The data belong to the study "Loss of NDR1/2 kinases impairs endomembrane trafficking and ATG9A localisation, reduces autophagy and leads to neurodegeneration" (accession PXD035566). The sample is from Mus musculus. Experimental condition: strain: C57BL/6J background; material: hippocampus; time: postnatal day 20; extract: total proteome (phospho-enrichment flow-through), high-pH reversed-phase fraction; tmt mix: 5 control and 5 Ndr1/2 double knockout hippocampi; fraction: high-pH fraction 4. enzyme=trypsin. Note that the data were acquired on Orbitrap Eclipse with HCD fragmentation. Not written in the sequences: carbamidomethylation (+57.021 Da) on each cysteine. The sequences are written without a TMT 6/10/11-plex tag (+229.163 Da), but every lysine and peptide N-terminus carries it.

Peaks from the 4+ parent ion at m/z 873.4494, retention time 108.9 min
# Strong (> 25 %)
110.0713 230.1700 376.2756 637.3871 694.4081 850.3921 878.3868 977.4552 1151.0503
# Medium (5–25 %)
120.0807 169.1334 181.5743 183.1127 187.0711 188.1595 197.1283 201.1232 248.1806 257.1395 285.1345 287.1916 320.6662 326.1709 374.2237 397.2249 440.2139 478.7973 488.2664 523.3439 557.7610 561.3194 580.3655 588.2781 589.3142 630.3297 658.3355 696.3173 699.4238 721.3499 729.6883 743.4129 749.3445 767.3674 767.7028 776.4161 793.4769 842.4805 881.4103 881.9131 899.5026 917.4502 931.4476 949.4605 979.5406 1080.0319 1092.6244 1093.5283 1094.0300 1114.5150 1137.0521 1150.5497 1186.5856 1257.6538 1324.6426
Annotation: H immonium 110.0713 | F immonium 120.0807 | int VP-CO 169.1334 | int GE 187.0711 | int VP 197.1283 | cleaved tag 230.1700 | int HF-CO 257.1395 | int HF 285.1345 | b1+ 287.1916 | int PVE 326.1709 | b2+ 374.2237 | y1+ 376.2756 | int PVEN 440.2139 | b3+ 488.2664 | y2+ 523.3439 | b8++ 557.7610 | a4+ 561.3194 | y3+ 580.3655 | b4+ 589.3142 | y4+ 637.3871 | y5+ 694.4081 | a5+ 721.3499 | b5+ 749.3445 | b18+++ 767.3674 | b18+++ M+1 767.7028 | y6+ 793.4769 | a6+ 850.3921 | b6+ 878.3868 | b13++ 881.4103 | b13++ M+1 881.9131 | a7+ 949.4605 | b7+ 977.4552 | y8+ 979.5406 | y9+ 1092.6244 | b17++ 1093.5283 | b17++ M+1 1094.0300 | b8+ 1114.5150 | b18++ 1150.5497
Likeliest peptide: GSNTCEVHFENTRVPVENVLGEVGGGFK
Probability correct: 0.99
Formula: C146[13C]8H242N40[15N]2O48S
Backbone bonds with an ion: 19 of 27
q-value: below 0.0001
From protein: Complex I assembly factor ACAD9, mitochondrial (Acad9, Q8JZN5)
Residues: 271-298
Protein's organism: Mus musculus
Observed mass: 3489.768 Da
Order taken from the database: F9-R13, V14-E17, G21-E22